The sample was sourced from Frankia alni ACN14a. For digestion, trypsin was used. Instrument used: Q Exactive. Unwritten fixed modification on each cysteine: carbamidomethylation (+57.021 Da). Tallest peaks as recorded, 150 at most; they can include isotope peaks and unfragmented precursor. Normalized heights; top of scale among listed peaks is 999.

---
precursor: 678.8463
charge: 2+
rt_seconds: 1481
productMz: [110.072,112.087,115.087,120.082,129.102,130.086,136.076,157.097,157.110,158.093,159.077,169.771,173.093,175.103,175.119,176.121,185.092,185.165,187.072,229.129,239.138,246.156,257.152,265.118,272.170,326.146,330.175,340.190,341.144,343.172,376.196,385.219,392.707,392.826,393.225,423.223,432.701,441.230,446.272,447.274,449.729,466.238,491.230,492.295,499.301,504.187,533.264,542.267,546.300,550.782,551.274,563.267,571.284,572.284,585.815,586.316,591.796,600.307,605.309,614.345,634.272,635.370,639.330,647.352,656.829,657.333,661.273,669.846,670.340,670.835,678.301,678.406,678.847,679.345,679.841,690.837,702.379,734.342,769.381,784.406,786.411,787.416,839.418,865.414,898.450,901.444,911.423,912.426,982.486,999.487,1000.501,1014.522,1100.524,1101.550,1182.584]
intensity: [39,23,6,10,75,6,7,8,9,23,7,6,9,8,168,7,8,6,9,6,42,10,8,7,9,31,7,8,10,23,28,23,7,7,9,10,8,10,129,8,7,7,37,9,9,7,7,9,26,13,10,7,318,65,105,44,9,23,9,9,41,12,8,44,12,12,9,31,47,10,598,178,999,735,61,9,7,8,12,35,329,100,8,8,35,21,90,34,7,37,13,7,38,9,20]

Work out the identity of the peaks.
m/z 112.09: Imm-R-NH3
m/z 157.11: y1-H2O
m/z 158.09: y1-NH3
m/z 159.08: a2
m/z 173.09: int TA
m/z 175.12: y1
m/z 176.12: y1+i
m/z 187.07: b2
m/z 229.13: y2-NH3
m/z 246.16: y2
m/z 326.15: b3-NH3
m/z 330.18: y3-NH3
m/z 341.14: int DPQ
m/z 343.17: b3
m/z 385.22: int DRL
m/z 446.27: y4
m/z 447.27: y4+i
m/z 571.28: b5
m/z 572.28: b5+i
m/z 585.82: y10(2+)
m/z 586.32: y10(2+)+i
m/z 591.80: b11(2+)
m/z 669.85: parent-H2O(2+)
m/z 670.34: parent-NH3(2+)
m/z 678.85: parent(2+)
m/z 679.35: parent(2+)+i
m/z 679.84: parent(2+)+2i
m/z 769.38: y7-NH3
m/z 786.41: y7
m/z 787.42: y7+i
m/z 901.44: y8
m/z 911.42: b8
m/z 912.43: b8+i
m/z 1014.52: y9
m/z 1182.58: b11

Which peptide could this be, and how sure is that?
  ADRLDPQDVTAR, 0.99

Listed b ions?
b2, b3, b5, b8 and b11.

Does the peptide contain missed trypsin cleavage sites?
1 (after R3).

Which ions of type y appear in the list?
y1, y2, y4, y7, y8, y9 and y10.